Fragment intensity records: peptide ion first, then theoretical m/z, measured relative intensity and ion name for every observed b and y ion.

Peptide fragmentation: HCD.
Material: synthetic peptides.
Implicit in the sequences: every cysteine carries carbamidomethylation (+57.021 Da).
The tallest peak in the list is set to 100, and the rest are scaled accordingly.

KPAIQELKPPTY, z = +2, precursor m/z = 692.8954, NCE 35
182.081 2% y1
226.155 10% b2
283.129 6% y2
297.192 6% b3
380.182 20% y3
410.276 7% b4
477.234 100% y4
503.308 6% b9²⁺
538.335 3% b5
551.835 2% b10²⁺
602.358 4% b11²⁺
605.329 6% y5
628.848 5% y11²⁺
667.377 6% b6
718.413 2% y6
780.461 14% b7
847.456 2% y7
908.556 9% b8
975.515 3% y8
1005.609 2% b9
1088.599 1% y9
1256.688 1% y11

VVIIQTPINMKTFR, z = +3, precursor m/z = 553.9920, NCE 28
175.119 18% y1
199.144 88% b2
312.228 35% b3
423.235 6% y3
503.779 47% y8²⁺
551.330 6% y4
618.332 71% y10²⁺
674.874 76% y11²⁺
731.416 100% y12²⁺
780.950 12% y13²⁺
796.413 12% y6
1006.550 53% y8
1107.598 18% y9
1235.656 6% y10

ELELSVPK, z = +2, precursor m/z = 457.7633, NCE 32
147.113 12% y1
243.134 9% b2
244.166 100% y2
343.234 9% y3
372.177 1% b3
430.266 21% y4
543.350 19% y5
672.393 19% y6
785.477 1% y7

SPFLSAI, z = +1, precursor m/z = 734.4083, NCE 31
132.102 2% y1
185.092 23% b2
203.139 6% y2
290.171 5% y3
332.160 100% b3
403.255 2% y4
445.245 32% b4
532.277 12% b5
603.314 8% b6
647.376 2% y6

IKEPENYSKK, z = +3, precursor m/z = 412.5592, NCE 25
147.113 6% y1
234.644 2% b4²⁺
242.186 21% b2
263.155 1% y4²⁺
299.166 26% b5²⁺
320.177 14% y5²⁺
356.187 1% b6²⁺
362.240 2% y3
371.229 28% b3
433.224 24% y7²⁺
468.282 5% b4
497.746 1% y8²⁺
525.303 5% y4
561.793 100% y9²⁺
597.324 35% b5
639.346 56% y5
711.367 3% b6
768.389 7% y6
865.441 25% y7
994.484 4% y8

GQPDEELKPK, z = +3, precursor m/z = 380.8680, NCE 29
147.113 34% y1
186.087 69% b2
186.634 2% y3²⁺
243.176 2% y4²⁺
244.166 6% y2
372.261 90% y3
429.732 8% y7²⁺
478.258 100% y8²⁺
485.345 19% y4
614.387 15% y5
743.430 31% y6
858.457 77% y7

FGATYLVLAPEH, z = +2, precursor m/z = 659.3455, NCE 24
156.077 17% y1
205.097 25% b2
276.134 22% b3
285.119 3% y2
377.182 19% b4
382.172 100% y3
453.209 77% y4
471.258 1% y8²⁺
521.782 1% y9²⁺
540.245 12% b5
566.293 49% y5
653.329 13% b6
665.362 42% y6
752.398 9% b7
778.446 29% y7
865.482 7% b8
936.519 5% b9
941.509 16% y8
1042.557 8% y9
1113.594 2% y10
1170.615 3% y11